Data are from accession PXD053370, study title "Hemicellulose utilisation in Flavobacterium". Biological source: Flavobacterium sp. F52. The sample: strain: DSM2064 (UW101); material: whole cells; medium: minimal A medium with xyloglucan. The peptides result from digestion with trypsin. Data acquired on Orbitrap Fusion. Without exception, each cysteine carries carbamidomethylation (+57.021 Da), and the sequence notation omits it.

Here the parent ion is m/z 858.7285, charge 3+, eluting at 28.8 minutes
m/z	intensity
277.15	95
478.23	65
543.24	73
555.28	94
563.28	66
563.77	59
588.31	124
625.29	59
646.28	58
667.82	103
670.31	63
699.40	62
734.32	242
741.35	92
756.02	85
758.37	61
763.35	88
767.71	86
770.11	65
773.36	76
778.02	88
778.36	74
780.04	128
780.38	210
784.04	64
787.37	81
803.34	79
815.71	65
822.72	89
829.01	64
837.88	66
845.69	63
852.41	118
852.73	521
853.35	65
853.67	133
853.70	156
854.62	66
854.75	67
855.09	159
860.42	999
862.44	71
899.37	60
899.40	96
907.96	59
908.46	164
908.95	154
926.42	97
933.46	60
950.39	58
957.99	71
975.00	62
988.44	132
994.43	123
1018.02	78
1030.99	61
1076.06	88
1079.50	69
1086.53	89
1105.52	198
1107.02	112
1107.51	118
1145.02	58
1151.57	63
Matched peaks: 588.31 [y5+] | 734.32 [y12++] | 988.44 [y16++] | 778.02 [y19+++ +QDL] | 852.73 [p-H2O+++]
Suggested sequence: ELQDLENKHPEFFDEDSPTQR - less likely or ELQDLEDKHPEFFDENSPTQR - less likely
Measured neutral mass: 2573.164 Da